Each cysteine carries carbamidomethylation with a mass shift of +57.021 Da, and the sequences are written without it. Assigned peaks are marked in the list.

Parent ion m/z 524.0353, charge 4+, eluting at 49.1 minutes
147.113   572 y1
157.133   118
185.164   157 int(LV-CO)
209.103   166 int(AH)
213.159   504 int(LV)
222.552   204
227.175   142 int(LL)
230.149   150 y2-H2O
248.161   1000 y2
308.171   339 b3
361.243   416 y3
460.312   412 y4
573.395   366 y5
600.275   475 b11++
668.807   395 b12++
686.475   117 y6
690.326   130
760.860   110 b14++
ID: VAHVQVGNNLEHALLVLTK + a calcium ion in place of two protons (+37.947 Da) (site open)
Estimated probability: 0.90
Competing matches: none in contention
Protein match: Cyclic di-AMP receptor B (darB, O31698) | Protein's organism: Bacillus subtilis | Precursor neutral mass: 2092.112 Da

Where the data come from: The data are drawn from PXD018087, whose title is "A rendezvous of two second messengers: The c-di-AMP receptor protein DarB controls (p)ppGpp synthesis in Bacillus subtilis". The sample comes from Bacillus subtilis subsp. subtilis str. 168. Cleaved with trypsin. These are HCD spectra.